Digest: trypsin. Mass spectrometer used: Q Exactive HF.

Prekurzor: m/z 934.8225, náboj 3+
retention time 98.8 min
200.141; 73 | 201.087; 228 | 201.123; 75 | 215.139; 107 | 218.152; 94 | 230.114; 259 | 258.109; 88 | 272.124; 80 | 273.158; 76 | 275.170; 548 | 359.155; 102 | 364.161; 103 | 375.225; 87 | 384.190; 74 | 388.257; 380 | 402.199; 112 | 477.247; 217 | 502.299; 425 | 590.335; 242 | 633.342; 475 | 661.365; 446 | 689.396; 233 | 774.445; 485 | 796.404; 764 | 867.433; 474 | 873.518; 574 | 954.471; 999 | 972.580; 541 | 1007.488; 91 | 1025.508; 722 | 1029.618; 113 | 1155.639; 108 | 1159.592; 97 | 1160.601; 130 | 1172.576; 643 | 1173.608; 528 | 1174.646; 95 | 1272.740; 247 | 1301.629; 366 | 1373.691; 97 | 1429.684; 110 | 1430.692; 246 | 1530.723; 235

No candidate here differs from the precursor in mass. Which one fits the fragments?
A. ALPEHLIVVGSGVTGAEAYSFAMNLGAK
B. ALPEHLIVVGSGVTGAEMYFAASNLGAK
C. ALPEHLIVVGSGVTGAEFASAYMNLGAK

C, which is ALPEHLIVVGSGVTGAEFASAYMNLGAK. Ion matches (b and y): 15 for A, 14 for B and 19 for C.

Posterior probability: 0.99
Ions assigned: 218.15 (y2 +AK); 275.17 (y3 +G); 388.26 (y4 +L); 502.30 (y5 +N); 633.34 (y6 +M); 796.40 (y7 +Y); 867.43 (y8 +A); 954.47 (y9 +S); 1025.51 (y10 +A); 1172.58 (y11 +F); 1301.63 (y12 +E); 1429.68 (y14 +GA); 1530.72 (y15 +T); 661.37 (b6); 774.45 (b7 +I); 873.52 (b8 +V); 972.58 (b9 +V); 1029.62 (b10 +G); 1272.74 (b13 +SGV); 200.14 (y2-H2O); 201.12 (y2-NH3); 1007.49 (y10-H2O); 1155.64 (b12-H2O); 201.09 (AE internal); 230.11 (TGA internal); 258.11 (GAE internal); 359.16 (TGAE internal); 364.16 (PEH internal); 477.25 (LPEH internal); 689.40 (PEHLIV internal)